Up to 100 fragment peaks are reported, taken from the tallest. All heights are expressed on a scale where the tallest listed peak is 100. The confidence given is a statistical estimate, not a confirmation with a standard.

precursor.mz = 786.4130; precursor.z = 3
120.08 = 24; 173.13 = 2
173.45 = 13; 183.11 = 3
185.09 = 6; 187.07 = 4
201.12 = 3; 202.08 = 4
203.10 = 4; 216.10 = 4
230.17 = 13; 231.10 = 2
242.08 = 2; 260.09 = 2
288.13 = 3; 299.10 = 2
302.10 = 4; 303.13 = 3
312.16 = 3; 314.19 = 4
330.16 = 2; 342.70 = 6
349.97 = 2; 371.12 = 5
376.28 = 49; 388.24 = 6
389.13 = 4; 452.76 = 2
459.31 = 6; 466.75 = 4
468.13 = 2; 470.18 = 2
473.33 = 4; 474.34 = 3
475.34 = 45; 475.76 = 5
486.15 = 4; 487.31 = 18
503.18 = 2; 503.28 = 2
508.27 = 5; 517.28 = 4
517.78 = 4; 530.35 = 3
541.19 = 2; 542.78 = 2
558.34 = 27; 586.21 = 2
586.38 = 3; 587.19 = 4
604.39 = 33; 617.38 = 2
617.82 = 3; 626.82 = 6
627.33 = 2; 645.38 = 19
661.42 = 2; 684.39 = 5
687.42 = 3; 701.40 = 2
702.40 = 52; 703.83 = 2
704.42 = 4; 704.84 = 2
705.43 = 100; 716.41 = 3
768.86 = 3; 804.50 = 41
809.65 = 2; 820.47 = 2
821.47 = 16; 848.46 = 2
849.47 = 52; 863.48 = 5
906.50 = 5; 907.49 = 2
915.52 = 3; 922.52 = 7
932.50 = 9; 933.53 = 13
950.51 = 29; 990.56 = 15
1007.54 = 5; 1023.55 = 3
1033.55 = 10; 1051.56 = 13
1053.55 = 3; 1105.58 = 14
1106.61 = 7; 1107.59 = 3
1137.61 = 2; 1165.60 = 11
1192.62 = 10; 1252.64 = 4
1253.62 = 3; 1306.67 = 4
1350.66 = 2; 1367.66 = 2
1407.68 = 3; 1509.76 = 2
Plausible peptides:
1) [TMT6plex]-GTVATGFSTNSDGEVTEVK[TMT6plex] 55%
2) [TMT6plex]-GTVASGFTTNSNGEVTEVK[TMT6plex] as its M+1 isotope 45%
Measured neutral mass: 2356.217 Da
Ions assigned for the leading candidate:
imm. F 120.08
TV-CO internal 173.13
TV-H2O internal 183.11
GE internal 187.07
TV internal 201.12
NS internal 202.08
TE-CO internal 203.10
TN internal 216.10
cleaved tag 230.17
TE internal 231.10
SDG-H2O internal 242.08
SDG internal 260.09
DGE internal 302.10
STN internal 303.13
EVT-H2O internal 312.16
EVT internal 330.16
y1 376.28
b2 388.24
SDGE internal 389.13
a3 459.31
y2 475.34
b3 487.31
a4 530.35
b4 558.34
y3-H2O 586.38
y3 604.39
y4-H2O 687.42
y4 705.43
b6 716.41
y5 804.50
b7 863.48
y6-H2O 915.52
a8 922.52
b8-H2O 932.50
y6 933.53
b8 950.51
y7 990.56
b9-H2O 1033.55
b9 1051.56
y8 1105.58
a10 1137.61
b10 1165.60
y9 1192.62
b11 1252.64
y10 1306.67
b12 1367.66

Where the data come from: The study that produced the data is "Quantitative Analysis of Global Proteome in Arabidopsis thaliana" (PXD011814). The biological material was derived from Arabidopsis thaliana. Quantitative proteomics of Arabidopsis thaliana seedlings comparing the gr1 mutant with wild type. Samples were TMT 6-plex labelled, pooled and fractionated by high pH reverse-phase HPLC, so each run is one fraction of the mixed sample. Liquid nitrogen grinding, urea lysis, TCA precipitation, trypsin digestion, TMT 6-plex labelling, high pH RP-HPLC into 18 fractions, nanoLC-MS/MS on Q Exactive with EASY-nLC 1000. Recorded for this sample: material: seedling. Digestion of the proteins employed trypsin. The instrument was Q Exactive, and the fragmentation method was HCD.